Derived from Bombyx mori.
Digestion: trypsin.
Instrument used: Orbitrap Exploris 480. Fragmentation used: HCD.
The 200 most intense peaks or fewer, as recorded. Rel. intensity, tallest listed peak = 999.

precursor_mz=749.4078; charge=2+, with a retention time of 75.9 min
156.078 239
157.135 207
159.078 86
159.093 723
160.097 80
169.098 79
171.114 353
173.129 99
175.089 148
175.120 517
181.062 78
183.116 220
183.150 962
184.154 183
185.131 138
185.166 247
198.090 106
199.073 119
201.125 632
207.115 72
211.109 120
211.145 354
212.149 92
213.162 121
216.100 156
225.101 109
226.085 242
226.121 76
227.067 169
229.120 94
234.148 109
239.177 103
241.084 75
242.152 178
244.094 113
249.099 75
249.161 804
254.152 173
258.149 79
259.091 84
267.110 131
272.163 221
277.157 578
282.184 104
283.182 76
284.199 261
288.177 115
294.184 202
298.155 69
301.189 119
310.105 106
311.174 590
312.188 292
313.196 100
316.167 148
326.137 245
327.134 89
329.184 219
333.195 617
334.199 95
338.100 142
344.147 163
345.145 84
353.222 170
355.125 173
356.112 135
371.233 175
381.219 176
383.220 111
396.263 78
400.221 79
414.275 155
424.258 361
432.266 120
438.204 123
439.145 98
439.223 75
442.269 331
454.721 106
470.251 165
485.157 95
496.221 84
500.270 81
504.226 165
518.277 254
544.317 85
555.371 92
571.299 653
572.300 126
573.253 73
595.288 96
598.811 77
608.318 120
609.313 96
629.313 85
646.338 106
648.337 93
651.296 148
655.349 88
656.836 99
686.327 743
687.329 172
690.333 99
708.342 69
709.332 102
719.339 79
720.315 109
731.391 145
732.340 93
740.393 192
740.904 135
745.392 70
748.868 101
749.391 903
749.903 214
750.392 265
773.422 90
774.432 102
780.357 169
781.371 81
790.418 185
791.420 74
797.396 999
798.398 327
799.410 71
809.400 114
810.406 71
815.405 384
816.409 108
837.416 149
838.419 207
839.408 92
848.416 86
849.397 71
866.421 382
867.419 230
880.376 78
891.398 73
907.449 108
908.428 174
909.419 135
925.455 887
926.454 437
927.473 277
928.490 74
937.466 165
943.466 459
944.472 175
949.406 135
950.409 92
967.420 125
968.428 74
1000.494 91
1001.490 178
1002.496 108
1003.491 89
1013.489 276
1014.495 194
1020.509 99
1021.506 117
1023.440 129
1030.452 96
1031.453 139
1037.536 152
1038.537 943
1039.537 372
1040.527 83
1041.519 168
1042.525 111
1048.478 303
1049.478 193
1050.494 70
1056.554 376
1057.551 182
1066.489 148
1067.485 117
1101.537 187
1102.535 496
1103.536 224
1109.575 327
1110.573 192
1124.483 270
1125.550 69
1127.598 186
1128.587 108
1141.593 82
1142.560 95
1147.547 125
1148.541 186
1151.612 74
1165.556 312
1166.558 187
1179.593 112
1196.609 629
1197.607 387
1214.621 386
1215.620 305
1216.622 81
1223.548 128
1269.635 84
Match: no peptide assigned